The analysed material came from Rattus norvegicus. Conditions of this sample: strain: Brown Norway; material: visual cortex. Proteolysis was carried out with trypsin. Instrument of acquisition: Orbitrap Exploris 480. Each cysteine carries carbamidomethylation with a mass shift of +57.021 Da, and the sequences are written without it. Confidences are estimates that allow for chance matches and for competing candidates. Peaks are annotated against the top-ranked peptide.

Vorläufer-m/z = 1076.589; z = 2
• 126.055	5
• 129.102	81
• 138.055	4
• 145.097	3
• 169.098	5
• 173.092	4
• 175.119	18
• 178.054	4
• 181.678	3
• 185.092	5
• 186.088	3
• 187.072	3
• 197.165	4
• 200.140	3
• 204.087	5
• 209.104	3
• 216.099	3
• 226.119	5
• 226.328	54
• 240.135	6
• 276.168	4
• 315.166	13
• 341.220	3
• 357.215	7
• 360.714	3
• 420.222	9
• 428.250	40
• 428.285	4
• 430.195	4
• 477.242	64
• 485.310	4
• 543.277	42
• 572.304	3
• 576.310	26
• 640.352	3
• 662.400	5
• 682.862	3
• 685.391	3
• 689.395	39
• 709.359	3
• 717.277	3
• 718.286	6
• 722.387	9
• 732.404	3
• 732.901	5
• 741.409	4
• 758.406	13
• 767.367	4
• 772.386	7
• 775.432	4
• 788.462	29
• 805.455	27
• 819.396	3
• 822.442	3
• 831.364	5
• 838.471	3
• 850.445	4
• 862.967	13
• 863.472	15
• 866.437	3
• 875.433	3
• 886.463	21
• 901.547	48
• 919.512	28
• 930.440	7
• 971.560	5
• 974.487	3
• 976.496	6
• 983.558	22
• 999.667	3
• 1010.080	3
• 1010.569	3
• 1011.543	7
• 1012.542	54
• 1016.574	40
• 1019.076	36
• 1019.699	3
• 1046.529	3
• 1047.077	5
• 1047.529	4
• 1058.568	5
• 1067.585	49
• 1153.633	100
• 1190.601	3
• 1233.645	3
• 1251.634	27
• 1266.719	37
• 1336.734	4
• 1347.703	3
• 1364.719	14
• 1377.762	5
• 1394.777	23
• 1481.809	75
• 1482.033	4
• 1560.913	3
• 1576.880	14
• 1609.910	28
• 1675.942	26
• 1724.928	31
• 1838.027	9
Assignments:
y1 +R: 175.119
y2 +T: 276.168
y4 +GS: 420.222
y5 +G: 477.242
y6 +V: 576.310
y7 +L: 689.395
y8 +V: 788.462
y9 +I: 901.547
y10 +D: 1016.574
y11 +H: 1153.633
y12 +I: 1266.719
y13 +Q: 1394.777
y14 +S: 1481.809
y14(2+): 741.409
y15 +K: 1609.910
y15(2+): 805.455
y16 +D: 1724.928
y16(2+): 862.967
y17 +L: 1838.027
y17(2+): 919.512
y18(2+) +K: 983.558
y19(2+) +A: 1019.076
b2 +DA: 187.072
b3 +K: 315.166
b4 +L: 428.250
b5 +D: 543.277
b7 +KS: 758.406
b8 +Q: 886.463
b11 +IHD: 1251.634
b12 +I: 1364.719
b12(2+): 682.862
b13(2+) +V: 732.404
b14 +L: 1576.880
b15 +V: 1675.942
b15(2+): 838.471
y14-NH3(2+): 732.901
y19-H2O(2+): 1010.080
y19-NH3(2+): 1010.569
b12-NH3: 1347.703
prec-H2O(2+): 1067.585
internal AK: 200.140
internal SQ: 216.099
internal KLD: 357.215
internal KLDK: 485.310
y16(2+) 13C: 863.472
Candidates, best first:
1. DAKLDKSQIHDIVLVGGSTR: 99%
Mods: none
Monoisotopic mass: 2151.1648 Da
Matched intensity: 72%
Observed mass: 2151.163 Da
Order not fixed by the main ion series: G17-S18